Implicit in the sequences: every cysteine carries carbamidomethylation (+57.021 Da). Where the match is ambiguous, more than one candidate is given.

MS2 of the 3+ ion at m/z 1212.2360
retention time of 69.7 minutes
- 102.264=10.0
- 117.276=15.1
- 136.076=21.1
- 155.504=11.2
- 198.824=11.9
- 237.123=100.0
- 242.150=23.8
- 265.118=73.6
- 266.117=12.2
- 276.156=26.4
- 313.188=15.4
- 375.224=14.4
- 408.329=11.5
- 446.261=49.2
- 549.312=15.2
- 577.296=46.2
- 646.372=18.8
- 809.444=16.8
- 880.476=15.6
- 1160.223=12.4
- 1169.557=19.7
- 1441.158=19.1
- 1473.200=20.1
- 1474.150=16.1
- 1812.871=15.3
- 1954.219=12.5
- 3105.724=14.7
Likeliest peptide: TYLQALPYFDRLDYVSMM(ox)CNEQAYSLAVEK, 45%; else TYLQALPYFDRLDYVSM(ox)MCNEQAYSLAVEK, 45%
Too few site-determining ions to place the modification firmly.
Source protein: NADH dehydrogenase [ubiquinone] iron-sulfur protein 2, mitochondrial (NDUFS2, O75306)
Taxon: Homo sapiens
Ions assigned (top candidate): 237.123 = a(2), 265.118 = b(2), 446.261 = y(4), 577.296 = b(5), 276.156 = y(2), 242.150 = int LQ, 136.076 = immonium Y, 646.372 = y(6), 809.444 = y(7), 880.476 = y(8), 313.188 = int LQA, 375.224 = y(3)

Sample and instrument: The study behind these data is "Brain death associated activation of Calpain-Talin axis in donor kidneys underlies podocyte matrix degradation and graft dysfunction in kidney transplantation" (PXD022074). The sample originates from Homo sapiens. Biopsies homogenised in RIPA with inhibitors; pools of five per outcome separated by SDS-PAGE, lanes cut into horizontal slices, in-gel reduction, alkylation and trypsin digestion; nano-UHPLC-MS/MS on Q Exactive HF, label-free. Sample conditions: run type: fraction series; material: kidney cortex biopsy, pooled; fraction: gel slice 14. Digested with trypsin. Recorded on Q Exactive HF.